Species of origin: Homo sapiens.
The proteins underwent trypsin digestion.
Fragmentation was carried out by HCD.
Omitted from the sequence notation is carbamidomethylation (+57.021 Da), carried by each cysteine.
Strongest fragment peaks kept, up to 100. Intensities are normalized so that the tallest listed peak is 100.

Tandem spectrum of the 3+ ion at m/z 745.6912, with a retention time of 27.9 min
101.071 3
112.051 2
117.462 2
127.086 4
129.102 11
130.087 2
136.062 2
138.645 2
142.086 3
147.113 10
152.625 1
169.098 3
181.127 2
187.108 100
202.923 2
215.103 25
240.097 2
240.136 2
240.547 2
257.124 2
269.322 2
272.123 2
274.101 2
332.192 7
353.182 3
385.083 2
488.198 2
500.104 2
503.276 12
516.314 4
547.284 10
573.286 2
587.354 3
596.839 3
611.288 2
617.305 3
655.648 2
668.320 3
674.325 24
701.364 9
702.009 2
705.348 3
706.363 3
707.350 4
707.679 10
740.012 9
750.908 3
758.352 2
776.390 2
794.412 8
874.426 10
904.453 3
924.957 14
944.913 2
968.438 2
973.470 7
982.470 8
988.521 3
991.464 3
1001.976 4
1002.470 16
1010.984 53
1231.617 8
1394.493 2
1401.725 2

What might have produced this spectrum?
DVGDTCSVGKKDEEQAALGQK (confidence 99%)

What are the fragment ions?
mz,ion
147.113,y1
332.192,y3
516.314,y5
587.354,y6
1401.725,y13
701.364,y13(2+)
750.908,y14(2+)
794.412,y15(2+)
874.426,y16(2+)
924.957,y17(2+)
982.470,y18(2+)
1010.984,y19(2+)
674.325,y19(3+)
707.350,y20(3+)
215.103,b2
272.123,b3
488.198,b5
129.102,y1-H2O
130.087,y1-NH3
973.470,y18-H2O(2+)
1001.976,y19-H2O(2+)
1002.470,y19-NH3(2+)
187.108,a2
740.012,precursor-NH3(3+)
274.101,internal GDT
101.071,Imm-Q